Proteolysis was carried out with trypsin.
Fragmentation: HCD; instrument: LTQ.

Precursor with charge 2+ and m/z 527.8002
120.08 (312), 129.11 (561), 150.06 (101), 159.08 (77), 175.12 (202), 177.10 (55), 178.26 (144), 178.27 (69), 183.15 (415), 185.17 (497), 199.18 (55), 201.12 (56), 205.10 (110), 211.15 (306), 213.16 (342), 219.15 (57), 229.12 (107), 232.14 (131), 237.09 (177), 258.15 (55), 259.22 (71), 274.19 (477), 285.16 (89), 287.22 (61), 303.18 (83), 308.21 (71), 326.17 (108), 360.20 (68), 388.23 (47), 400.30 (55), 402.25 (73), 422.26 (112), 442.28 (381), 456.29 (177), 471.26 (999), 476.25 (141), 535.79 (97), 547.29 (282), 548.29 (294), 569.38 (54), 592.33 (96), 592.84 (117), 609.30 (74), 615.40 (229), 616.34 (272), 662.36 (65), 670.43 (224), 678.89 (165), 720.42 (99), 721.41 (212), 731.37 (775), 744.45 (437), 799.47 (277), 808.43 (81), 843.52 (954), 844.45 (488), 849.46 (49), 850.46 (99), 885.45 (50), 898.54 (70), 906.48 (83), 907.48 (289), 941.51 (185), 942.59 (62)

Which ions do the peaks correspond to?
175.12  y1 +R
274.19  y2 +V
616.34  y6
731.37  y7 +D
844.45  y8 +L
941.51  y9 +P
471.26  y9^2+
211.15  b2 +LP
183.15  a2
326.17  int(PLD)

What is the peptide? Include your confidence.
LPLDGGEVVR (confidence 0.99)

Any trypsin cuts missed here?
None present.

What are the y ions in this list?
y1, y2, y6, y7, y8 and y9.

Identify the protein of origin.
Periplasmic component of the Tol biopolymer transport system (RHE_CH02370, Q2K7N6), residues 48 to 57.

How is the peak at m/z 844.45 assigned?
The signal at m/z 844.45 corresponds to y8, namely the last 8 residues (LDGGEVVR), charge 1+.